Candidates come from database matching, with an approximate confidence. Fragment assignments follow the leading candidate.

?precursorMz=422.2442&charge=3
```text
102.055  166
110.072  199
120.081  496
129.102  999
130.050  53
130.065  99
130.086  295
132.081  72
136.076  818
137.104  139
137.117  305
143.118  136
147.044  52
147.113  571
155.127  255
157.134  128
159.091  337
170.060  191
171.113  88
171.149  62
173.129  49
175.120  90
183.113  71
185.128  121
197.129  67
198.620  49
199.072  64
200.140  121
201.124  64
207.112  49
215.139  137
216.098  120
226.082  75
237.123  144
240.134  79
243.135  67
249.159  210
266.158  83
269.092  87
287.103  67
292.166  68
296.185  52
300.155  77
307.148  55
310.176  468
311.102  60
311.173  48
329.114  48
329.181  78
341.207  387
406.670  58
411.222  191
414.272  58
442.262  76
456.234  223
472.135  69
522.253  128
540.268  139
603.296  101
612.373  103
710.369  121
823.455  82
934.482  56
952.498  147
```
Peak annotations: {"147.11": "y1", "310.18": "y2", "411.22": "y3", "540.27": "y4", "710.37": "y6", "823.46": "y7", "952.50": "y8", "185.13": "b2", "442.26": "b4", "612.37": "b6", "129.10": "y1-H2O", "130.09": "y1-NH3", "292.17": "y2-H2O", "522.25": "y4-H2O", "934.48": "y8-H2O", "157.13": "a2", "414.27": "a4", "300.16": "internal-ELG", "311.17": "internal-AKE-H2O", "329.18": "internal-AKE", "102.06": "immonium E", "136.08": "immonium Y"}
First choice: LAKELGLETYK
Confidence: 99%
Other contenders: none close
Molecular formula: C58H97N13O18 | Monoisotopic mass: 1263.7075 Da | Precursor error: +2.6 ppm | Matched intensity: 49% | Cleavages seen: 9 of 10 | Source protein: Amine oxidase [flavin-containing] B (MAOB, P27338) | Position in protein: 71-81 | Species: Homo sapiens | Residues whose order the peaks leave open: L1-A2

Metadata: In terms of species, the sample is from Homo sapiens. Experimental condition: material: breast tumour tissue (FFPE) spiked with super-SILAC mix. Cleaved with trypsin. The technique used to fragment the peptides was HCD.